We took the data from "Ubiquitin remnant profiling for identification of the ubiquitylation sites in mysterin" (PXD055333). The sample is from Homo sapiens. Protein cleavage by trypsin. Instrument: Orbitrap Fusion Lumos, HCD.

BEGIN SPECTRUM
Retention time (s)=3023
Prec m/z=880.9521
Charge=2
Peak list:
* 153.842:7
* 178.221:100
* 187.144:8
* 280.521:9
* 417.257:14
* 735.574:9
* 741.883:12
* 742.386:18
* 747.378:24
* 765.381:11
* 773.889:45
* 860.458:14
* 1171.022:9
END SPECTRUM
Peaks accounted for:
- 417.26: y(2) +K(+114.04)R
- 747.38: y(5) +SQD
- 860.46: y(6) +I
- 773.89: y(12)++
- 741.88: y(12)-CH4SO++
- 765.38: y(12)-NH3++
- 187.14: a(2)
- 742.39: y(12)-CH4SO++ isotope
Sequence: TLPTM(+15.99)NNLISQDK(+114.04)R (90%)
Mods: oxidation on M5 and a diglycine remnant of ubiquitin on K13
Chemical formula: C72H125N23O26S
Calculated mass: 1759.8887 Da
Explained intensity: 52%
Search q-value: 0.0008
Protein's organism: Homo sapiens
Precursor neutral mass: 1759.890 Da